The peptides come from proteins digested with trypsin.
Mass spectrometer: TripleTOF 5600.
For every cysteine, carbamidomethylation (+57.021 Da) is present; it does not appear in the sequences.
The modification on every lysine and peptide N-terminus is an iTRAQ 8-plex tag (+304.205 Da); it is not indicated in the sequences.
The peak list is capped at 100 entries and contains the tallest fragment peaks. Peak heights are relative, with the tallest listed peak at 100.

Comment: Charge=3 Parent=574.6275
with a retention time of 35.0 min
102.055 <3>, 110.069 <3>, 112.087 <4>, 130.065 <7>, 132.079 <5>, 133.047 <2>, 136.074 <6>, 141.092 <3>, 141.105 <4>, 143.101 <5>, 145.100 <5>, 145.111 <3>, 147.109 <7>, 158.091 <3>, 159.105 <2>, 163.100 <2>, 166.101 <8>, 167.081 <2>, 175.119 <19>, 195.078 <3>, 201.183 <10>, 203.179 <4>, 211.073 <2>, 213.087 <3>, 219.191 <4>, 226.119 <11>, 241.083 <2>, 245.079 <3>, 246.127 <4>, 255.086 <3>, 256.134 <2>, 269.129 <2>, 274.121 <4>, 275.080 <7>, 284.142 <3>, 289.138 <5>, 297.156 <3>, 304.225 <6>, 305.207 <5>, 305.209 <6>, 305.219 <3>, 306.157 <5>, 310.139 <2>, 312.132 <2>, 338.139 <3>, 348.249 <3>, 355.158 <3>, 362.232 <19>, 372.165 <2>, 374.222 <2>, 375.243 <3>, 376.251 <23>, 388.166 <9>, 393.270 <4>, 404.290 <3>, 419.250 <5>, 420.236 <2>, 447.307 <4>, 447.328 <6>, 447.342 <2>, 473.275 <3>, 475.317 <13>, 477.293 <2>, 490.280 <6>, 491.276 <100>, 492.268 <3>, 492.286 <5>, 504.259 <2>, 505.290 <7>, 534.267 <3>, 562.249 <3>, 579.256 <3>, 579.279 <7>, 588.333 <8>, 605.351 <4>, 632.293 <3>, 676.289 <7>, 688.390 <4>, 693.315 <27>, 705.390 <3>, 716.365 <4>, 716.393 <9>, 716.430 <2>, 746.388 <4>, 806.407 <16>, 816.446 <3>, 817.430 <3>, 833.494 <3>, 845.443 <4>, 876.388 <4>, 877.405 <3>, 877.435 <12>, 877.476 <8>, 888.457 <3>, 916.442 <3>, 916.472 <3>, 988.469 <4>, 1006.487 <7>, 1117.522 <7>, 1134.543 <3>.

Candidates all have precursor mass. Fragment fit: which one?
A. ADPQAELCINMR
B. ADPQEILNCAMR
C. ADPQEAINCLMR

C, peptide ADPQEAINCLMR. Matching b and y ions: 11 for A, 10 for B and 15 for C.

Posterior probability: 0.99
Ions assigned:
102.055  E immonium
112.087  R-17 immonium
158.091  y_1-17
175.119  y_1
213.087  int. DP
226.119  int. PQ
246.127  int. CL-28
274.121  int. CL
275.080  int. NC
289.138  y_2-17
306.157  y_2
348.249  a_1
376.251  b_1
388.166  int. INC
419.250  y_3
473.275  b_2-18
491.276  b_2
562.249  y_4-17
579.279  y_4
588.333  b_3
676.289  y_5-17
693.315  y_5
716.393  b_4
806.407  y_6
845.443  b_5
877.435  y_7
916.472  b_6
988.469  y_8-18
1006.487  y_8
1117.522  y_9-17
1134.543  y_9